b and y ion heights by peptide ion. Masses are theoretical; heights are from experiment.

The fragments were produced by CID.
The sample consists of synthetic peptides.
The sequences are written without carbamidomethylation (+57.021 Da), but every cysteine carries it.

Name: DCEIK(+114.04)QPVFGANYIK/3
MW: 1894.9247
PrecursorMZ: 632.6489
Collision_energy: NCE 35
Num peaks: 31
260.197 3 y2
276.065 13 b2
380.668 1 b5^2
405.107 17 b3
406.719 12 y7^2
423.260 2 y3
444.698 7 b6^2
456.253 1 y8^2
493.224 6 b7^2
504.779 62 y9^2
518.192 32 b4
537.303 4 y4
542.758 49 b8^2
568.809 21 y10^2
608.340 10 y5
616.292 23 b9^2
644.803 2 b10^2
665.362 37 y6
680.322 4 b11^2
689.878 44 y11^2
737.343 2 b12^2
746.420 26 y12^2
760.329 14 b5
810.941 37 y13^2
812.430 100 y7
818.875 2 b13^2
875.417 6 b14^2
888.388 31 b6
911.499 4 y8
1008.551 21 y9
1084.509 4 b8

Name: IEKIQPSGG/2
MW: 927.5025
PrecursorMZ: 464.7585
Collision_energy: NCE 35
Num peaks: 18
220.093 4 y3
242.660 4 b4^2
243.134 24 b2
317.146 100 y4
343.695 1 y7^2
355.216 3 b6^2
371.229 8 b3
398.732 21 b7^2
408.217 4 y8^2
427.243 27 b8^2
445.204 11 y5
484.313 14 b4
558.288 7 y6
612.372 80 b5
686.383 61 y7
709.424 2 b6
796.456 6 b7
815.426 13 y8

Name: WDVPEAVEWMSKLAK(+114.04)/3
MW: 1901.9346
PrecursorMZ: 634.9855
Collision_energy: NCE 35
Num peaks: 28
261.156 6 y1
302.114 15 b2
330.706 4 y5^2
396.226 3 y6^2
401.182 8 b3
445.277 1 y3
489.265 18 y7^2
498.235 2 b4
553.787 6 y8^2
573.372 10 y4
603.321 23 y9^2
627.277 3 b5
638.840 1 y10^2
660.404 21 y5
698.314 4 b6
703.361 5 y11^2
729.840 2 b12^2
751.887 100 y12^2
786.382 3 b13^2
791.444 12 y6
797.383 6 b7
801.421 46 y13^2
821.900 3 b14^2
858.935 15 y14^2
926.425 6 b8
977.524 8 y7
1106.566 3 y8
1112.505 3 b9

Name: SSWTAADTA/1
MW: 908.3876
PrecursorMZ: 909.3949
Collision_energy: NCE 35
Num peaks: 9
448.204 6 y5
462.198 4 b4
533.235 10 b5
549.251 8 y6
604.273 21 b6
719.299 59 b7
735.331 8 y7
820.347 100 b8
822.363 1 y8

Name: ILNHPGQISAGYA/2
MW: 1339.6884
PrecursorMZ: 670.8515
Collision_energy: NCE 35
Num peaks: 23
253.118 6 y2
310.140 4 y3
341.218 4 b3
381.177 4 y4
468.209 9 y5
478.277 5 b4
480.767 2 b9^2
516.285 3 b10^2
544.796 17 b11^2
557.767 4 y11^2
575.330 2 b5
581.293 10 y6
614.309 4 y12^2
626.328 100 b12^2
632.352 2 b6
760.410 12 b7
863.426 9 y9
873.494 30 b8
960.526 14 b9
1000.485 3 y10
1031.563 19 b10
1088.585 22 b11
1114.528 5 y11

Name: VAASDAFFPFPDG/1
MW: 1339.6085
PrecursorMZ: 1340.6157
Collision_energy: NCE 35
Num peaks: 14
435.187 3 y4
532.240 42 y5
662.314 5 b7
679.309 65 y6
809.383 100 b8
826.377 12 y7
897.414 9 y8
906.436 21 b9
1012.441 4 y9
1053.504 93 b10
1099.473 6 y10
1150.557 7 b11
1170.510 6 y11
1265.584 24 b12

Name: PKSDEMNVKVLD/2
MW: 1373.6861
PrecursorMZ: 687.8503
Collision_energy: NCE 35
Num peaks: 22
226.155 6 b2
247.129 3 y2
313.187 3 b3
346.197 2 y3
409.726 2 y7^2
428.214 8 b4
474.292 12 y4
515.255 12 b9^2
557.257 6 b5
564.790 46 b10^2
573.361 11 y5
575.276 4 y10^2
621.332 100 b11^2
639.324 9 y11^2
802.340 5 b7
818.444 6 y7
901.408 26 b8
947.487 10 y8
1029.503 13 b9
1062.514 3 y9
1128.572 6 b10
1149.546 18 y10

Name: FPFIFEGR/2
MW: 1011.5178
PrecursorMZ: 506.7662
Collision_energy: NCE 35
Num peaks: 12
175.119 3 y1
232.140 33 y2
245.128 36 b2
361.183 10 y3
384.706 13 y6^2
392.197 27 b3
433.232 100 y7^2
621.336 46 y5
652.349 3 b5
768.404 79 y6
781.392 12 b6
865.457 8 y7

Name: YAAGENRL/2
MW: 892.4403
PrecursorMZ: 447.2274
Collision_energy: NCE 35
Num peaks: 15
132.102 2 y1
235.108 57 b2
306.145 14 b3
330.177 8 y6^2
363.166 7 b4
365.696 3 y7^2
381.680 10 b7^2
402.246 9 y3
492.209 4 b5
531.289 8 y4
588.310 30 y5
606.252 6 b6
659.347 100 y6
730.384 7 y7
762.353 3 b7

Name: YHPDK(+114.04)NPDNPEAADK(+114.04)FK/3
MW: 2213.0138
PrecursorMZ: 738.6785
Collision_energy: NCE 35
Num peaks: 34
294.181 1 y2
301.130 38 b2
483.725 1 b7^2
510.261 20 y8^2
513.209 2 b4
536.319 6 y3
541.239 6 b8^2
567.283 7 y9^2
598.260 15 b9^2
624.796 2 y10^2
646.786 5 b10^2
651.346 6 y4
673.323 16 y11^2
711.308 11 b11^2
722.383 11 y5
730.344 6 y12^2
746.826 1 b12^2
755.347 2 b5
782.345 5 b13^2
793.420 12 y6
839.858 3 b14^2
851.413 7 y13^2
869.390 8 b6
908.927 4 y14^2
922.463 4 y7
957.453 100 y15^2
960.927 2 b15^2
1019.516 24 y8
1025.983 1 y16^2
1034.461 4 b16^2
1081.470 5 b8
1133.559 7 y9
1195.513 8 b9
1345.638 2 y11

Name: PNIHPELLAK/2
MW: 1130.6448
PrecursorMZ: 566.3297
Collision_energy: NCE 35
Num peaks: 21
212.103 23 b2
218.150 4 y2
325.187 17 b3
331.234 6 y3
401.216 4 b7^2
404.240 5 y7^2
444.318 15 y4
457.758 3 b8^2
460.782 5 y8^2
462.246 32 b4
493.277 2 b9^2
517.803 18 y9^2
573.361 3 y5
670.413 100 y6
688.341 7 b6
801.425 5 b7
807.472 45 y7
914.509 10 b8
920.556 19 y8
985.547 13 b9
1034.599 2 y9

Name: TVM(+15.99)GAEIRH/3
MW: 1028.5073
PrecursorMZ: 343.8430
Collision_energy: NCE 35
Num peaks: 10
156.077 3 y1
201.123 12 b2
213.135 6 y3^2
277.656 1 y4^2
312.178 1 y2
415.203 100 y7^2
425.262 2 y3
437.726 1 b8^2
464.737 4 y8^2
554.305 1 y4

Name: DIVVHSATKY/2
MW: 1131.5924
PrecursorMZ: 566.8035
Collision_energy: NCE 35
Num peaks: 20
182.081 5 y1
229.118 44 b2
310.176 21 y2
328.187 51 b3
353.680 28 y6^2
403.214 25 y7^2
411.224 9 y3
412.219 7 b8^2
427.255 28 b4
452.748 86 y8^2
476.267 23 b9^2
482.261 19 y4
509.290 67 y9^2
651.346 12 b6
706.352 100 y6
722.383 18 b7
805.420 95 y7
823.431 65 b8
904.489 46 y8
951.526 12 b9